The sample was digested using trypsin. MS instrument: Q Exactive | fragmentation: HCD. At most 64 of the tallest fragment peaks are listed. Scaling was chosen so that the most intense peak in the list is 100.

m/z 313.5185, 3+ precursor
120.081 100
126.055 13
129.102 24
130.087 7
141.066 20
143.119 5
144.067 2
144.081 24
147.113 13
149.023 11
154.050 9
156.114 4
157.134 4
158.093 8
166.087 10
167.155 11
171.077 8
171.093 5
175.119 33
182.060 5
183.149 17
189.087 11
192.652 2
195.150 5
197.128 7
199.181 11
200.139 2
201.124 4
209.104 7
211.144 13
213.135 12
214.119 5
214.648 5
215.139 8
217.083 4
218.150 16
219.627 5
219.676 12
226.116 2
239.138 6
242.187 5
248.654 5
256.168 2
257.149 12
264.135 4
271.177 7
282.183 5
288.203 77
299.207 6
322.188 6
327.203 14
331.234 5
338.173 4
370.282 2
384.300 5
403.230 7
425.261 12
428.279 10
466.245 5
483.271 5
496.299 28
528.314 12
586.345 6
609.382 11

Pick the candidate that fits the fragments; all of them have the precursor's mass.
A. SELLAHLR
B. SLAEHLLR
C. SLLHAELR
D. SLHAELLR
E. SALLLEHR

Option A, SELLAHLR.

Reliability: 0.99
Matched peaks: y1+ 175.12; y2+ 288.20; y3+ 425.26; y3++ 213.14; y4+ 496.30; y4++ 248.65; y5+ 609.38; b2+ 217.08; y1-NH3+ 158.09; y2-NH3+ 271.18; a2+ 189.09; LAH internal 322.19